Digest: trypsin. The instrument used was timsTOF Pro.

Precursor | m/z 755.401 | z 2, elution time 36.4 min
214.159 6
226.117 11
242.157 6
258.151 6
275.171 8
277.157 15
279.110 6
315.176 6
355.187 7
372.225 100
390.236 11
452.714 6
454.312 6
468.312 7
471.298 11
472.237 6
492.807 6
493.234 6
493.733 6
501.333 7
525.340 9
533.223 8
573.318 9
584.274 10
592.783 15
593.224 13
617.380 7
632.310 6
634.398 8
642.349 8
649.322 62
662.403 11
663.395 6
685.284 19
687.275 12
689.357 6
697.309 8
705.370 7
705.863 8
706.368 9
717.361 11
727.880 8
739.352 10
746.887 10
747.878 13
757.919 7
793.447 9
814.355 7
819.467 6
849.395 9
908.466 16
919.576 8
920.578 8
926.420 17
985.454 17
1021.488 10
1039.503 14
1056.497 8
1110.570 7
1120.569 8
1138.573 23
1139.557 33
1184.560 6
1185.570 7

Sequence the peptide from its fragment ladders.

Given a precursor m/z of 755.401 and a charge of 2+, the neutral mass equals 1508.787 Da.

The y series is read from the C-terminus and starts from water plus a proton (19.018):
y2 275.171: +256.153 = perhaps K + Q (order unknown)
y3 372.225: +97.054 = P
y4 471.298: +99.073 = V
y6 717.361: +246.063 = perhaps D + M (order unknown)
y8 985.454: +268.093 = perhaps H + M (order unknown)
y9 1056.497: +71.043 = A
y10 1184.560: +128.063 = Q
Gap from the last y ion to MH+: 325.23 = a stretch of undetermined residues

b-ion ladder, read starting at the N-terminus, from a single proton (1.007):
b? 525.340: +524.333 = a stretch of undetermined residues
b? 662.403: +137.063 = H
b? 793.447: +131.044 = M
b? 908.466: +115.019 = D
b? 1039.503: +131.037 = M
b? 1138.573: +99.070 = V
Whole peptide (MH+, less water) minus the last b ion: 353.21 = a stretch of undetermined residues

Putting the steps together: [325.23]QAHMDMVP[256.153]. This is not a full sequence.

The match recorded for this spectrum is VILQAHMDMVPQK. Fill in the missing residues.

- VIL: calculated 325.237, observed 325.23
- QK: calculated 256.154, observed 256.153
Peptide mass: 1508.784 Da (calculated).

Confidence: confident
Fragment assignments:
275.171  y2
372.225  y3
471.298  y4
717.361  y6
985.454  y8
493.234  y8++
1056.497  y9
1184.560  y10
592.783  y10++
649.322  y11++
705.863  y12++
525.340  b5
662.403  b6
793.447  b7
908.466  b8
1039.503  b9
1138.573  b10
584.274  y10-NH3++
1021.488  b9-H2O
1120.569  b10-H2O
746.887  parent-NH3++
226.117  internal PQ
493.733  y8++ isotope
706.368  y12++ isotope
1185.570  y10 isotope